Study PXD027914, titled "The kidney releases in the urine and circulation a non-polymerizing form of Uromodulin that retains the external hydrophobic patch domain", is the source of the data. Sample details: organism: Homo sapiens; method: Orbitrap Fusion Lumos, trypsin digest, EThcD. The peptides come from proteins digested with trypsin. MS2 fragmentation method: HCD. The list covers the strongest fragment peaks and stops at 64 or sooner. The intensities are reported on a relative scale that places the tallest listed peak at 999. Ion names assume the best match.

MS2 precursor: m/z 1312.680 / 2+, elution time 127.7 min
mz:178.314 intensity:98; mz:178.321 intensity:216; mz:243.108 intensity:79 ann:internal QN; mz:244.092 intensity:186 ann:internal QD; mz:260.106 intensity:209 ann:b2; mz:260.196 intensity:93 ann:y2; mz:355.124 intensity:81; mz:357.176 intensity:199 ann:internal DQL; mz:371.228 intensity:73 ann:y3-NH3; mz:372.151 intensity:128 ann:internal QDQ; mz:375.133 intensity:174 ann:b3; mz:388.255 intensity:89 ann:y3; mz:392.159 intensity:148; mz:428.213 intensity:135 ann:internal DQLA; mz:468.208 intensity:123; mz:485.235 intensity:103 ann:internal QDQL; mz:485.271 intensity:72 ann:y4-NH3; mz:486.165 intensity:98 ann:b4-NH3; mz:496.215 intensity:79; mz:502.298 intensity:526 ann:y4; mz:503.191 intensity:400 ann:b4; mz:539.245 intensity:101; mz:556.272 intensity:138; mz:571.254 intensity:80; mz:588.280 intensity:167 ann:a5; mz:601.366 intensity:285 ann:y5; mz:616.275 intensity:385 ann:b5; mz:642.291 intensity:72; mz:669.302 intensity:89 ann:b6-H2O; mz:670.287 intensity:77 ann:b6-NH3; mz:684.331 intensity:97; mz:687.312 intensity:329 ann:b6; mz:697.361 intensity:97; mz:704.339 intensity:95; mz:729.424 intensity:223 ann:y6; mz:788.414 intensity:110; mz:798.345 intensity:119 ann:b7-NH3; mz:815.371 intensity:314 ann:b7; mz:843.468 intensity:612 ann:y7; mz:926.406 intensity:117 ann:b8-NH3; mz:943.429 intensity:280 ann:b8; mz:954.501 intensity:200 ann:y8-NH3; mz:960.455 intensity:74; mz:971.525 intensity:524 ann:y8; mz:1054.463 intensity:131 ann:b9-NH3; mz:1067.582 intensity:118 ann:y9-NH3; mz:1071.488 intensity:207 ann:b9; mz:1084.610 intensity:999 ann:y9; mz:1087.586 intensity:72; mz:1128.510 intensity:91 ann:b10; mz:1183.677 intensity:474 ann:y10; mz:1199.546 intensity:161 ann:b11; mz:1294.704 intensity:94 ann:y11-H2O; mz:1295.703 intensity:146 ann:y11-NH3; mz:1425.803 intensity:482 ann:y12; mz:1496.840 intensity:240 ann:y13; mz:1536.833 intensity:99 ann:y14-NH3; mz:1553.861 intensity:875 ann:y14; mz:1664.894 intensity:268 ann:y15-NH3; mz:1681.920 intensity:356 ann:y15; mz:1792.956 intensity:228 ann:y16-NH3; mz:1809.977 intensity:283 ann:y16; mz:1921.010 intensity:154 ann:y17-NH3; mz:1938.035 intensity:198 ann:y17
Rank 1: MQDQLAQQQGAIEVLQNQVNQLK, probability 0.50; else MQDQIAQQQGAIEVLQNQVNQLK, probability 0.50
Precursor neutral mass: 2623.345 Da